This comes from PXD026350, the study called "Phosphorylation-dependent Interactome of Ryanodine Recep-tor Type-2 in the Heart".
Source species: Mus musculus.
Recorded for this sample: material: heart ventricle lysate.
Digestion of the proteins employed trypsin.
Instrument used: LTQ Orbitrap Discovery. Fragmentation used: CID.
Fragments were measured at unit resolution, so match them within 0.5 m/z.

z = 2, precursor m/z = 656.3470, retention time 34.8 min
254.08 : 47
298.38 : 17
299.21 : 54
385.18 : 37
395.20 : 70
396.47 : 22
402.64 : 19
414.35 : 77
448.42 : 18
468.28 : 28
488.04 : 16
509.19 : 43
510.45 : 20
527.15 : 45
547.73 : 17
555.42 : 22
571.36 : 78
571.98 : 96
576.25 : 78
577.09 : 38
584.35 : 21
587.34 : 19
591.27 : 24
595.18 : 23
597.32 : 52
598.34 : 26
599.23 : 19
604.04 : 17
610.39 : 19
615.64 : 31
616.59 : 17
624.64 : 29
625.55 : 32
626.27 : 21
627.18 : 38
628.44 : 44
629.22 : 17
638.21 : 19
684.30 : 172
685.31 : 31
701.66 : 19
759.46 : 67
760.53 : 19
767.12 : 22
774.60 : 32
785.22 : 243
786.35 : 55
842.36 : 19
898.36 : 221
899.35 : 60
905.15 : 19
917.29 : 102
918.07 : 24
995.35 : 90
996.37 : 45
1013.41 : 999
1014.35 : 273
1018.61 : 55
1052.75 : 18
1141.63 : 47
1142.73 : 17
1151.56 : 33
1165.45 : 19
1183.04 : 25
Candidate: [+57.0215]-LKDLTSSDTFK (prob. 0.75)
Precursor neutral mass: 1310.679 Da
What each peak is: 395.20: y3, 597.32: y5, 684.30: y6, 785.22: y7, 898.36: y8, 1013.41: y9, 1141.63: y10, 571.36: y10^2, 299.21: b2, 414.35: b3, 527.15: b4, 628.44: b5, 917.29: b8, 1018.61: b9, 995.35: y9-H2O, 509.19: b4-H2O, 598.34: y5 isotope, 685.31: y6 isotope, 786.35: y7 isotope, 1014.35: y9 isotope, 1142.73: y10 isotope